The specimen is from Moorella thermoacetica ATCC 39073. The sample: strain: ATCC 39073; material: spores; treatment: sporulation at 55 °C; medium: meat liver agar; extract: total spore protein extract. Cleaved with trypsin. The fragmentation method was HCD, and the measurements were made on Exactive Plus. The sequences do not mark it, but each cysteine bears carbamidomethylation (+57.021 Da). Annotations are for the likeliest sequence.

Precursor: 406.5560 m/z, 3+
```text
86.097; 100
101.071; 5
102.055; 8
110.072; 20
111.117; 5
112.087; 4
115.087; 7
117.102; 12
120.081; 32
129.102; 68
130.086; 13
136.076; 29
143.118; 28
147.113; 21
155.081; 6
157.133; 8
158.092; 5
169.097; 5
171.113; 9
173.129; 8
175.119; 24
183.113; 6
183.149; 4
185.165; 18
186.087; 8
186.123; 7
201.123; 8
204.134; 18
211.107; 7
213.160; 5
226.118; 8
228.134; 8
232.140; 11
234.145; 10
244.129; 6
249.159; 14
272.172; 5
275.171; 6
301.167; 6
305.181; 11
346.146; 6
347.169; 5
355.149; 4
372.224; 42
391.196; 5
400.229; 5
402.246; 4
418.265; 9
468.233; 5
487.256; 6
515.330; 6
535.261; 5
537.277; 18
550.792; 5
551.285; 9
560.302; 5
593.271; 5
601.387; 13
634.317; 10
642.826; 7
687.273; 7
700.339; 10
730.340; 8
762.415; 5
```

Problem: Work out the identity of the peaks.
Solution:
m/z 147.113: y1
m/z 204.134: y2
m/z 275.171: y3
m/z 372.224: y4
m/z 244.129: y5 2+
m/z 634.317: y6
m/z 762.415: y7
m/z 228.134: b2
m/z 129.102: y1-H2O
m/z 130.086: y1-NH3
m/z 186.123: y2-H2O
m/z 550.792: y10-H2O 2+
m/z 551.285: y10-NH3 2+
m/z 211.107: b2-NH3
m/z 226.118: PAG internal
m/z 391.196: KFD internal
m/z 101.071: immonium Q
m/z 102.055: immonium E
m/z 120.081: immonium F

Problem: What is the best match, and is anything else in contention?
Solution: VQEVKFDPAGK
Estimated confidence: 99%

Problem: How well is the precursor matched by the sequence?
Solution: Expected m/z 406.5557; deviation +0.8 ppm.

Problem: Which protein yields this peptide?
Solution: FAD dependent oxidoreductase (Moth_1949, Q2RH42), residues 982 to 992 (shared; other genes: 2).

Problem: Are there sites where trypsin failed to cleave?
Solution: 1, located after K5.